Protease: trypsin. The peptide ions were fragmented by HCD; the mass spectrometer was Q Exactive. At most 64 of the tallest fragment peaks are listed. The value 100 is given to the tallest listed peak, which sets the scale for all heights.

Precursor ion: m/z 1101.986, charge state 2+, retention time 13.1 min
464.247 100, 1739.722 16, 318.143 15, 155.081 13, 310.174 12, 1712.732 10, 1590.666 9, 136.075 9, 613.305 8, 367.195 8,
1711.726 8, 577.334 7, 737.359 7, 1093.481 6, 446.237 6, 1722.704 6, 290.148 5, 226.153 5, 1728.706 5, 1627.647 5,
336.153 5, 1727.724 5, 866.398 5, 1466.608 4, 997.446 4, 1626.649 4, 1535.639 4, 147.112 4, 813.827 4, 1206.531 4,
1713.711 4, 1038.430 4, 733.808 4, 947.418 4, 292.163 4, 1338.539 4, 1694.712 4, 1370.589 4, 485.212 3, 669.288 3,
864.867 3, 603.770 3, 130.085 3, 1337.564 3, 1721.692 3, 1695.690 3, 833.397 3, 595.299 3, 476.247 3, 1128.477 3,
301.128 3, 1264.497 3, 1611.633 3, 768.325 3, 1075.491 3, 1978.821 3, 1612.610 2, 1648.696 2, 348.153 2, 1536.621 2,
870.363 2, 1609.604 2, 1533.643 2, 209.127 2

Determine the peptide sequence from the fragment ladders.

The precursor at m/z 1101.986, charge 2+, has a neutral mass of 2201.957 Da.

y fragments, read from the C-terminus, starting with one water and one proton (19.018):
y1 147.112: +128.094 = K
y2 310.174: +163.062 = Y
y3 367.195: +57.021 = G
y4 464.247: +97.052 = P
y5 577.334: +113.087 = L/I
y6 737.359: +160.025 = C(+57.02)
y7 866.398: +129.039 = E
y8 997.446: +131.048 = M
y9 1128.477: +131.031 = M
y11 1370.589: +242.112 = a gap that fits E + L/I, or N + Q (order open)
y12 1533.643: +163.054 = Y
y13 1590.666: +57.023 = G
y14 1727.724: +137.058 = H
From the end of the y ladder to the whole peptide (MH+): 475.24 = residues left unassigned

Beginning at a proton (1.007), read the b ions from the N-terminus:
b2 226.153: +225.146 = a gap that fits K + P (order open)
b4 476.247: +250.094 = a gap that fits S + Y (order open)
b5 613.305: +137.058 = H
b 1075.491: +462.186 = residues left unassigned
b 1206.531: +131.040 = M
b 1337.564: +131.033 = M
b 1466.608: +129.044 = E
b 1626.649: +160.041 = C(+57.02)
b 1739.722: +113.073 = L/I

Partial sequence: <225.146><250.094>HGY<242.112>MMEC(+57.02)LPGYK. Mass does not tell L from I, so L stands for either.

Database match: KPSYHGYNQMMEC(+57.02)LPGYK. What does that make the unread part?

KP accounts for the 225.146 gap (calc. 225.148).
SY accounts for the 250.094 gap (calc. 250.095).
NQ accounts for the 242.112 gap (calc. 242.102).
Peptide mass: 2201.970 Da (calculated).

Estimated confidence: very strong
Peak assignments:
147.112 → y1
310.174 → y2
367.195 → y3
464.247 → y4
577.334 → y5
737.359 → y6
866.398 → y7
997.446 → y8
1128.477 → y9
1370.589 → y11
1533.643 → y12
1590.666 → y13
1727.724 → y14
226.153 → b2
476.247 → b4
613.305 → b5
1075.491 → b9
1206.531 → b10
603.770 → b10++
1337.564 → b11
669.288 → b11++
1466.608 → b12
733.808 → b12++
1626.649 → b13
813.827 → b13++
1739.722 → b14
870.363 → b14++
130.085 → y1-NH3
292.163 → y2-H2O
446.237 → y4-H2O
209.127 → b2-NH3
595.299 → b5-H2O
1609.604 → b13-NH3
1722.704 → b14-NH3
1711.726 → a14
1093.481 → p-NH3++
155.081 → int PG
301.128 → int YH
318.143 → int PGY
348.153 → int PSY
485.212 → int PSYH
136.075 → Imm-Y
1627.647 → b13 isotope
1712.732 → a14 isotope